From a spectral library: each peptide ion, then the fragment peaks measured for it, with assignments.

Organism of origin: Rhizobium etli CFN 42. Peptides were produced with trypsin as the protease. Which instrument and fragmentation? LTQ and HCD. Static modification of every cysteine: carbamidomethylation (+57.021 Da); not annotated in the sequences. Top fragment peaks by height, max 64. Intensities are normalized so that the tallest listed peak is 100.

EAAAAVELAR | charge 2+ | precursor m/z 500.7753
110.07 2
115.09 11
129.11 68
136.08 7
143.08 15
143.12 11
155.08 4
171.11 11
173.09 12 a2
175.12 24 y1
178.26 11
182.08 4
183.08 6 b2-H2O
197.13 13
201.09 13 b2
202.13 3
214.12 4 internal-AAA
221.13 6
226.12 4
226.13 6
231.11 8
242.15 24
246.16 3 y2
249.12 5
253.09 3
253.12 9
254.11 9 b3-H2O
261.16 30
272.12 8 b3
272.17 3
285.19 3
288.20 2
289.16 4
290.15 9
297.16 6
300.16 3 internal-AVE
302.15 7
309.20 3
313.19 5
325.15 16 b4-H2O
337.20 6
343.16 5 b4
359.24 6 y3
370.21 4
396.19 7 b5-H2O
402.25 7
403.23 13
424.23 5
456.78 5
488.28 26 y4
490.75 2
558.34 45
576.36 28
587.35 31 y5
658.39 40 y6
669.37 3
686.37 2
687.38 49
722.39 2
729.43 20 y7
739.42 100
758.42 82
800.46 20 y8
857.49 16
Posterior probability: 99%

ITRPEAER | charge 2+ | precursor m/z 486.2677
110.07 33
112.09 9 imm R-NH3
117.10 11
155.08 9
157.10 12
158.09 14 y1-NH3
172.11 10
175.12 100 y1
178.27 12
182.09 10
185.09 12
187.14 13 a2
213.09 12
215.14 12 b2
241.13 11
246.16 12
253.09 10
260.11 8
297.61 33
314.14 15
340.15 18
354.15 16
370.69 8 y6-NH3^2
371.24 35 b3
375.20 30 y3
379.20 9 y6^2
386.19 11
436.20 14
442.23 17
447.18 13
453.74 12
459.21 10
464.25 17
476.74 11
477.26 21 precursor-H2O^2
477.76 23 precursor-NH3^2
515.26 12
558.30 26
559.30 36
592.31 12
594.21 11
597.34 23 b5
601.30 93 y5
604.34 19
616.31 25
643.28 8
647.36 33
657.35 12
668.38 14 b6
675.34 9
680.30 19
686.32 10
687.34 14
711.35 40
714.32 14
740.37 19 y6-NH3
769.42 25 a7
771.38 33
786.40 14
797.42 72 b7
807.39 8
815.43 21
841.42 44 y7-NH3
871.39 15
Posterior probability: 95%

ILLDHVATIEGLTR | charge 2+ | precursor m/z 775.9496
110.07 8 imm H
120.08 5
129.11 38
136.08 5
175.12 19 y1
178.26 20
199.18 17 a2
209.14 4 internal-HV-CO
215.14 4 internal-TI
227.18 21 b2
237.14 6 internal-HV
245.17 4
253.09 8 internal-DH
271.19 4
352.16 5 internal-DHV
366.18 9 internal-LDH
446.27 12 y4
465.25 5 internal-LDHV
479.26 5 internal-LLDH
548.81 23 y10^2
564.35 16 a5
575.32 10 y5
578.33 8
592.35 22 b5
599.33 4
606.32 11 y11^2
623.85 7
653.86 5 y12-H2O^2
662.87 21 y12^2
663.42 6 a6
670.37 6
688.40 9 y6
691.41 22 b6
719.41 13 y13^2
732.36 5
757.39 9
762.45 6 b7
766.44 5
766.95 9 precursor-H2O^2
767.45 10 precursor-H2O^2 iso1
789.45 26 y7
793.44 4
799.86 4
801.92 5
802.42 12
803.40 10
811.46 4
860.49 100 y8
904.46 11
935.47 6
959.55 50 y9
976.51 7
1006.53 4
1033.51 8
1063.54 4
1068.53 4
1096.61 27 y10
1104.54 11
1105.54 12
1208.58 4
1211.64 25 y11
1246.70 8
1278.67 6
1324.73 16 y12
Posterior probability: 99%